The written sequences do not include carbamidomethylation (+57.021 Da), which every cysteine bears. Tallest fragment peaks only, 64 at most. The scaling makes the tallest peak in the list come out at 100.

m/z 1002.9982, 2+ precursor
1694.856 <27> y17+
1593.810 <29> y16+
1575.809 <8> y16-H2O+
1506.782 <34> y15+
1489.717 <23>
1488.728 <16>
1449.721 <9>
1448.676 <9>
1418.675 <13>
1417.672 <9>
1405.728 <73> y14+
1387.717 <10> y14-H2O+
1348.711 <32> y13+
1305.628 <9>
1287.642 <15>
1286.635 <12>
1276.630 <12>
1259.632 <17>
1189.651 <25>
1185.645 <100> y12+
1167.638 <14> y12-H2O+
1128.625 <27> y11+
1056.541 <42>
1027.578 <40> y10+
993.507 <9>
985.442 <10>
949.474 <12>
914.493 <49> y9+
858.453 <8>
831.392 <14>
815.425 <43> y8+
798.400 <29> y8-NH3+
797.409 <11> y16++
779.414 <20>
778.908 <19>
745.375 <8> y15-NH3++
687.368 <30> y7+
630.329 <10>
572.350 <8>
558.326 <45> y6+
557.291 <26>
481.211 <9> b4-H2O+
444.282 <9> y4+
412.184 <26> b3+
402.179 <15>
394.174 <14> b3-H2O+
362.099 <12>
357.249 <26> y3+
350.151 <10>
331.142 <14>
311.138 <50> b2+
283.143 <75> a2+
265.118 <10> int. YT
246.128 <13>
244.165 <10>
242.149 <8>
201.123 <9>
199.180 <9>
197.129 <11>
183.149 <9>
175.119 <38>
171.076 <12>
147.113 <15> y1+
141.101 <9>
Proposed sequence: FYTSTGYGTLVQEGGSPIK, probability 99%
Monoisotopic mass: 2003.9840 Da
Error: -1.1 ppm
Matched intensity: 62%
Cleavages seen: 15 of 18
Neutral mass: 2003.982 Da
Stretches of unproven order: F1-Y2, P17-I18

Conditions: Species sampled: Mus musculus. Proteins were cut into peptides with trypsin. How were the spectra acquired? On Q Exactive Plus, using HCD.